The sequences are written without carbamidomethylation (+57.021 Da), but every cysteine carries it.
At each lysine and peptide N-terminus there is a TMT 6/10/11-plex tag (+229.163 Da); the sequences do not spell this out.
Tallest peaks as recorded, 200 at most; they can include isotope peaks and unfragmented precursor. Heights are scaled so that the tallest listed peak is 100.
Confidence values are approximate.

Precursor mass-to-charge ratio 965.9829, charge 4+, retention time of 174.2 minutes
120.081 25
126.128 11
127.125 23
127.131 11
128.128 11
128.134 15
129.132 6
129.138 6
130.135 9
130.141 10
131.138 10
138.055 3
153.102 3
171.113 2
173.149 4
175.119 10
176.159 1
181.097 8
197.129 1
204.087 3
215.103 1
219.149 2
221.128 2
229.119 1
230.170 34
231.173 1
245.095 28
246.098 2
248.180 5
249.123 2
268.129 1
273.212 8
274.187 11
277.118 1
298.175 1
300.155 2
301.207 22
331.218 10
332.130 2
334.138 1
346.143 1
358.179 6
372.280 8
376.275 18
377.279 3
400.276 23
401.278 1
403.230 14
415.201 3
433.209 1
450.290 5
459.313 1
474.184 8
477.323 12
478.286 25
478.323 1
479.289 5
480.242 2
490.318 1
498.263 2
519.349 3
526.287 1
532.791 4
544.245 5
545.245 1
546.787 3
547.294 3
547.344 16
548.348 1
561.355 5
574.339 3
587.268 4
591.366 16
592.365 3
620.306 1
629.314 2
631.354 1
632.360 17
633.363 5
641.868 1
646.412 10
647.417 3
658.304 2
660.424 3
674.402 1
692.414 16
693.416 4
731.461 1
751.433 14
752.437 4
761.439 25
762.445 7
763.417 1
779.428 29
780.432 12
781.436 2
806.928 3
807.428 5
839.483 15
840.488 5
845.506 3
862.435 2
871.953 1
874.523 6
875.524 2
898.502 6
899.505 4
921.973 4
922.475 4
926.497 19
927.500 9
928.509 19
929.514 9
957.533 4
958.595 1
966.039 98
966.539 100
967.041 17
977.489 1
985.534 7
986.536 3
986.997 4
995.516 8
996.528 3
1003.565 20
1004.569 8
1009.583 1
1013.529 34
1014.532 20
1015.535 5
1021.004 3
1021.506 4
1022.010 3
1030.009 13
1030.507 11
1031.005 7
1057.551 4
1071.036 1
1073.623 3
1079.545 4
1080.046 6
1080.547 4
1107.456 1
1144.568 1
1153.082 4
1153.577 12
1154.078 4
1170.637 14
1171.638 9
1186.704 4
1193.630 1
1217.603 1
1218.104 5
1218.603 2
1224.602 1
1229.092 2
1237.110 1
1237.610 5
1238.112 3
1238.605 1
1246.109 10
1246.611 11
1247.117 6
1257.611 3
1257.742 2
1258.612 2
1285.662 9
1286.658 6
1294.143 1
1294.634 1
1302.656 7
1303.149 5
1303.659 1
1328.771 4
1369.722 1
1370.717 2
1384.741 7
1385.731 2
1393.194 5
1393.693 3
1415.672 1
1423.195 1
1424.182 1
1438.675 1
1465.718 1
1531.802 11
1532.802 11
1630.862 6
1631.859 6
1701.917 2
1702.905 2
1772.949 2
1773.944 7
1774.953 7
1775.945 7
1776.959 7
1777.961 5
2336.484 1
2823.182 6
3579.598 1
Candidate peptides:
1. TFPGFFSPM[Oxidation]LGEFVSETESRGSESGIFTNTK (0.99)
Molecular formula: C168[13C]8H264N38[15N]2O55S; Mass error: +0.1 ppm; Intensity explained: 50%; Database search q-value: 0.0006; Source protein: Fibrinogen alpha chain (FGA, P02671); Position in protein: 528-558; Neutral mass: 3859.902 Da; Residues the ladder does not order: P3-G4, P8-M9, S15-E16, T17-E18, G21-S24, G25-I26
Explained peaks: 376.275 [y1], 477.323 [y2], 591.366 [y3], 692.414 [y4], 839.483 [y5], 1009.583 [y7], 1369.722 [y11], 763.417 [y12++], 806.928 [y13++], 921.973 [y15++], 1030.009 [y17++], 1079.545 [y18++], 1153.082 [y19++], 1217.603 [y20++], 1246.109 [y21++], 1302.656 [y22++], 331.218 [b1], 478.286 [b2], 632.360 [b4], 779.428 [b5], 926.497 [b6], 1013.529 [b7], 1257.611 [b9], 459.313 [y2-H2O], 574.339 [y3-NH3], 674.402 [y4-H2O], 977.489 [y16-H2O++], 1021.004 [y17-H2O++], 1021.506 [y17-NH3++], 1071.036 [y18-NH3++], 1144.568 [y19-NH3++], 1237.110 [y21-H2O++], 1294.143 [y22-NH3++], 995.516 [b7-H2O], 450.290 [a2], 547.344 [a3], 751.433 [a5], 898.502 [a6], 985.534 [a7], 171.113 [internal-LG], 221.128 [internal-FT-CO], 245.095 [internal-PM[Oxidation]], 249.123 [internal-FT], 277.118 [internal-EF], 300.155 [internal-LGE], 332.130 [internal-SPM[Oxidation]], 334.138 [internal-GEF], 358.179 [internal-PM[Oxidation]L], 415.201 [internal-PM[Oxidation]LG], 433.209 [internal-GEFV], 544.245 [internal-PM[Oxidation]LGE], 120.081 [immonium F], 230.170 [cleaved tag], 126.128 [reporter], 127.125 [reporter], 127.131 [reporter], 128.128 [reporter], 128.134 [reporter], 129.132 [reporter], 129.138 [reporter], 130.135 [reporter], 130.141 [reporter], 131.138 [reporter], 231.173 [cleaved tag 13C], 246.098 [internal-PM[Oxidation] 13C], 377.279 [y1 13C], 478.323 [y2 13C], 479.289 [b2 13C], 545.245 [internal-PM[Oxidation]LGE 13C], 548.348 [a3 13C], 592.365 [y3 13C], 633.363 [b4 13C], 693.416 [y4 13C], 752.437 [a5 13C], 780.432 [b5 13C], 781.436 [b5 13C2], 807.428 [y13++ 13C], 840.488 [y5 13C], 899.505 [a6 13C], 922.475 [y15++ 13C], 927.500 [b6 13C], 986.536 [a7 13C], 1014.532 [b7 13C], 1015.535 [b7 13C2], 1022.010 [y17-NH3++ 13C], 1030.507 [y17++ 13C], 1031.005 [y17++ 13C2], 1080.046 [y18++ 13C], 1080.547 [y18++ 13C2], 1246.611 [y21++ 13C], 1247.117 [y21++ 13C2], 1258.612 [b9 13C], 1294.634 [y22-NH3++ 13C], 1303.149 [y22++ 13C], 1303.659 [y22++ 13C2], 1370.717 [y11 13C]
Another precursor seems to contribute: AVFVDLEPTVIDEVR/2 at m/z 966.04, with 175.119 [y1], 274.187 [y2], 400.276 [b2], 403.230 [y3], 646.412 [b4], 761.439 [b5], 874.523 [b6], 928.509 [y8], 1003.565 [b7], 1057.551 [y9], 1170.637 [y10], 1285.662 [y11], 1531.802 [y13], 1630.862 [y14]

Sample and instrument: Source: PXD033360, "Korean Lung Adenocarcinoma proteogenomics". Sample source (organism): Homo sapiens. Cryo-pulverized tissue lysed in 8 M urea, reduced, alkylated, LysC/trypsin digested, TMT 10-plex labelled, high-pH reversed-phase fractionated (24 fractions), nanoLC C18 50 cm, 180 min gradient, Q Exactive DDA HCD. Recorded for this sample: material: lung tissue; clinical group: never-smoker lung adenocarcinoma without EGFR or ALK alteration; extract: tryptic peptides, high-pH reversed-phase fraction, global proteome; fraction: 11. Peptides were generated by digestion with trypsin. Mass spectrometer Q Exactive, fragmentation HCD.